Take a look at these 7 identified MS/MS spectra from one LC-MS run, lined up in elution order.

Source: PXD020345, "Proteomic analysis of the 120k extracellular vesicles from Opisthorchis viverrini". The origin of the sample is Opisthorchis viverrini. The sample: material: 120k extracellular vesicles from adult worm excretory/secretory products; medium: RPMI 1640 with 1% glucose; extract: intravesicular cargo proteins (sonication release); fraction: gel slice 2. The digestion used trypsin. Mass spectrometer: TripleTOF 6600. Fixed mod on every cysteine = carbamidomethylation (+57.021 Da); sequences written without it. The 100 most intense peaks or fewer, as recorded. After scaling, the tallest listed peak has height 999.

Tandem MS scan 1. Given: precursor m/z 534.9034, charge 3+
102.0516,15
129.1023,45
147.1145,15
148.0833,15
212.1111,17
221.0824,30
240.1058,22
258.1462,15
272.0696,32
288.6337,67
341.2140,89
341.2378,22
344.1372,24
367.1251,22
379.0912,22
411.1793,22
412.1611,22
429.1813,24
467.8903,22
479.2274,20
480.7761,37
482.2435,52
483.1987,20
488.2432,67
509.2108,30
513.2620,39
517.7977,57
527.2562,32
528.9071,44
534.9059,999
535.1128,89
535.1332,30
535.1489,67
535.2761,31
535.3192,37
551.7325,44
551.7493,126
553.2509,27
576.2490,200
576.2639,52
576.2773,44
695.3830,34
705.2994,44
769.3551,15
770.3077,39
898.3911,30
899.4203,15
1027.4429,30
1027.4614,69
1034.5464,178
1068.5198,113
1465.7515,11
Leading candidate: (pyro)-QCTKPGDKEPCSGR 0.90
Modified residues: cyclisation to pyroglutamate on the N-terminus | Calculated monoisotopic mass: 1601.6926 Da | Share of listed intensity explained: 52% | Protein's organism: Opisthorchis viverrini | Order not shown by the fragments: Q1-C2, T3-K4, P5-D7, C11-R14
Fragment annotation: y4(2+) at 240.1058 | y5 at 576.2490 | y5(2+) at 288.6337 | y6 at 705.2994 | y10(2+) at 551.7493 | b2 at 272.0696 | b7 at 770.3077 | b8 at 898.3911 | b9 at 1027.4429 | y6-H2O(2+) at 344.1372 | b4-H2O at 483.1987 | p-H2O(3+) at 528.9071 | p(3+) at 534.9059 | imm(E) at 102.0516

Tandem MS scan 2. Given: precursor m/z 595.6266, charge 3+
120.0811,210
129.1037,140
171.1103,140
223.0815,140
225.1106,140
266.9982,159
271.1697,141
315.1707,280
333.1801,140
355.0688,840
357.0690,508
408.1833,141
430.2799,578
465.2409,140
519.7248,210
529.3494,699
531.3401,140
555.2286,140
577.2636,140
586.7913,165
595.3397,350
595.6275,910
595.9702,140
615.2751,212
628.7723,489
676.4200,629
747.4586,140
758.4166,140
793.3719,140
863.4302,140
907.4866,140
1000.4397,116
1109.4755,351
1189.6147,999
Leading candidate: AKHPAEEDCAFVAALR 0.90
Modified residues: only the fixed ones | Calculated monoisotopic mass: 1783.8676 Da | Share of listed intensity explained: 47% | Protein's organism: Opisthorchis viverrini | Order not shown by the fragments: A1-K2, H3-D8, A13-R16
Fragment annotation: y4 at 430.2799 | y5 at 529.3494 | y6 at 676.4200 | y7 at 747.4586 | y8 at 907.4866 | y14(2+) at 793.3719 | b9(2+) at 519.7248 | b10 at 1109.4755 | b11(2+) at 628.7723 | p(3+) at 595.6275 | int(VA) at 171.1103 | imm(F) at 120.0811 | p(3+)+i at 595.9702

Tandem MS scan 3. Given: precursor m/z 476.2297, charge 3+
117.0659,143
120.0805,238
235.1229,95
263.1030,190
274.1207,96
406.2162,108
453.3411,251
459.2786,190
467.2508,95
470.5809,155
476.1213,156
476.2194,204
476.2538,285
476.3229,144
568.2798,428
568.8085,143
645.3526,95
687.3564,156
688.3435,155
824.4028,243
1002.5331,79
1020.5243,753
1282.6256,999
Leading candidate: GSFDPVHYVYSR 0.90
Modified residues: none | Calculated monoisotopic mass: 1425.6677 Da | Share of listed intensity explained: 57% | Order not shown by the fragments: G1-S2, P5-V6, H7-R12
Fragment annotation: y6 at 824.4028 | y8 at 1020.5243 | y9(2+) at 568.2798 | y10 at 1282.6256 | b3-H2O at 274.1207 | a2 at 117.0659 | int(FD) at 263.1030 | imm(F) at 120.0805

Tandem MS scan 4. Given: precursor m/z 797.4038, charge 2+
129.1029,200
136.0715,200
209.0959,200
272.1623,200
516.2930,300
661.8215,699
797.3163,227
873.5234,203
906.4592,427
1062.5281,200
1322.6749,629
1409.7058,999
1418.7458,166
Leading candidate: IASPYGVNEFQNVR 0.90
Modified residues: none | Calculated monoisotopic mass: 1592.7947 Da | Share of listed intensity explained: 74% | Protein's organism: Opisthorchis viverrini | Order not shown by the fragments: I1-A2, P4-Y5, G6-V7, N8-F10, Q11-R14
Fragment annotation: y4 at 516.2930 | y7 at 906.4592 | y9 at 1062.5281 | y11 at 1322.6749 | y11(2+) at 661.8215 | y12 at 1409.7058 | b3 at 272.1623

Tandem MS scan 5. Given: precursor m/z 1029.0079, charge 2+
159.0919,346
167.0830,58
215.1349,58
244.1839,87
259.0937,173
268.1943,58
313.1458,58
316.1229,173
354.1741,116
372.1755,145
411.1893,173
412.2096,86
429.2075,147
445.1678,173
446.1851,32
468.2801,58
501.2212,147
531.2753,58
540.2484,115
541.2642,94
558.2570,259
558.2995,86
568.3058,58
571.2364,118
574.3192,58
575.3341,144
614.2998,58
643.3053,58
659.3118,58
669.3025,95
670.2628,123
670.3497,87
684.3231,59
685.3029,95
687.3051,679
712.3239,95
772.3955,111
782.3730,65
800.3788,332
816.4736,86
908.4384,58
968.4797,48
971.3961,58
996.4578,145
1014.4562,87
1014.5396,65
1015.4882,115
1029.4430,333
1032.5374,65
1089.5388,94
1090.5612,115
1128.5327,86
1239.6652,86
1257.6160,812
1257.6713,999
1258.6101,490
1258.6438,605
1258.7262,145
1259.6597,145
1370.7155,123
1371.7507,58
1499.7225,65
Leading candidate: ELWEEIPAGSEEITTQPK 0.90
Modified residues: none | Calculated monoisotopic mass: 2056.0001 Da | Share of listed intensity explained: 53% | Order not shown by the fragments: E1-W3, P7-A8, S10-E11, E12-I13, T14-K18
Fragment annotation: y5 at 574.3192 | y7 at 816.4736 | y9 at 1032.5374 | y10 at 1089.5388 | y12 at 1257.6160 | y13 at 1370.7155 | y14 at 1499.7225 | b3 at 429.2075 | b4 at 558.2570 | b5 at 687.3051 | b6 at 800.3788 | b8 at 968.4797 | y9-H2O at 1014.5396 | y9-NH3 at 1015.4882 | y12-H2O at 1239.6652 | b3-H2O at 411.1893 | b4-H2O at 540.2484 | b5-H2O at 669.3025 | b6-H2O at 782.3730 | a2 at 215.1349 | a5 at 659.3118 | a6 at 772.3955 | int(EE) at 259.0937 | int(PAGS) at 313.1458 | int(EEI) at 372.1755 | int(WEE) at 445.1678 | int(PAGSEE) at 571.2364 | imm(W) at 159.0919 | y12+i at 1258.6101

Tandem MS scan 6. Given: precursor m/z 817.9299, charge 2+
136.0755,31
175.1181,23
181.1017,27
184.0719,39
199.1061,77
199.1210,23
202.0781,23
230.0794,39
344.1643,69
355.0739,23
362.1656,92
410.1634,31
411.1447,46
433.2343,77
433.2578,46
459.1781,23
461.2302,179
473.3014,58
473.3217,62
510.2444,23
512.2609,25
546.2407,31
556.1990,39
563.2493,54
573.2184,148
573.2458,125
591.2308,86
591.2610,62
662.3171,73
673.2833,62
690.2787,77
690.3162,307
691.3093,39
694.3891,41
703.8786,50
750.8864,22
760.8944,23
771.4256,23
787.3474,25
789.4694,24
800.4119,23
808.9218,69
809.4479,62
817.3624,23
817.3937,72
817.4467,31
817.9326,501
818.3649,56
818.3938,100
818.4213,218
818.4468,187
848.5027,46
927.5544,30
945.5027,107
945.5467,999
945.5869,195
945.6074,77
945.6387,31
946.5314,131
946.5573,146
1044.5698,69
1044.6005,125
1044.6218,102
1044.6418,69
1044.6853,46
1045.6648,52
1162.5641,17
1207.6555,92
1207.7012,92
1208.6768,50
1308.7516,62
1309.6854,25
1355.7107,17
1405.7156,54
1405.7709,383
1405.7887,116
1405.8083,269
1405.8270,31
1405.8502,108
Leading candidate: NDPTYVPFLDGLKR 0.99
Modified residues: none | Calculated monoisotopic mass: 1633.8464 Da | Share of listed intensity explained: 49% | Order not shown by the fragments: F8-D10, G11-K13
Fragment annotation: y1 at 175.1181 | y4 at 473.3217 | y7 at 848.5027 | y8 at 945.5467 | y9 at 1044.6218 | y10 at 1207.7012 | y11 at 1308.7516 | y12 at 1405.7887 | y13(2+) at 760.8944 | b2 at 230.0794 | b5 at 591.2308 | b6 at 690.3162 | b7 at 787.3474 | b10 at 1162.5641 | y8-H2O at 927.5544 | y12-H2O(2+) at 694.3891 | b4-H2O at 410.1634 | b4-NH3 at 411.1447 | b5-H2O at 573.2184 | b6-NH3 at 673.2833 | a2 at 202.0781 | a5 at 563.2493 | a6 at 662.3171 | p-H2O(2+) at 808.9218 | p-NH3(2+) at 809.4479 | p(2+) at 817.9326 | int(PT-H2O) at 181.1017 | int(PT) at 199.1061 | imm(Y) at 136.0755 | b6+i at 691.3093 | p(2+)+i at 818.4213

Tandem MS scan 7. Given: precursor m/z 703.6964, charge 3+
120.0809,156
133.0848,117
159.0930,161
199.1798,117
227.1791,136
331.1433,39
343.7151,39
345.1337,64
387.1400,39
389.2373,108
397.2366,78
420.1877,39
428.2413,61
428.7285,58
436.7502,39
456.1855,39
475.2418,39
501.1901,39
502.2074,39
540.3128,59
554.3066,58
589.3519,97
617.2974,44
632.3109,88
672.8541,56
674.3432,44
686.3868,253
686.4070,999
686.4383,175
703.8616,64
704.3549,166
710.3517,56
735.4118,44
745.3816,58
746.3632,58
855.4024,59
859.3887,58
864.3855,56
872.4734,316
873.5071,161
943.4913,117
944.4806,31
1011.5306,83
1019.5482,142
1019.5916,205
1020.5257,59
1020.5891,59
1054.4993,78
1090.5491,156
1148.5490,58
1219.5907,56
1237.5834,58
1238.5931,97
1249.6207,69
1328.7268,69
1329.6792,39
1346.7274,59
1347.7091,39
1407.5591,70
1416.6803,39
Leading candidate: LLSTSSSSPTEFWPSILEK 0.90
Modified residues: none | Calculated monoisotopic mass: 2108.0678 Da | Share of listed intensity explained: 55% | Protein's organism: Opisthorchis viverrini | Order not shown by the fragments: S3-S8, S15-I16, L17-K19
Fragment annotation: y3 at 389.2373 | y5 at 589.3519 | y6 at 686.4070 | y6(2+) at 343.7151 | y7 at 872.4734 | y7(2+) at 436.7502 | y8 at 1019.5482 | y9 at 1148.5490 | y10 at 1249.6207 | y11 at 1346.7274 | b2 at 227.1791 | b11 at 1090.5491 | b12 at 1237.5834 | y7-NH3(2+) at 428.2413 | y11-H2O at 1328.7268 | y11-NH3 at 1329.6792 | y12-NH3 at 1416.6803 | b4-H2O at 397.2366 | b8-H2O at 745.3816 | b10-H2O at 943.4913 | b12-H2O at 1219.5907 | a2 at 199.1798 | imm(F) at 120.0809 | imm(W) at 159.0930 | b10-H2O+i at 944.4806 | y11+i at 1347.7091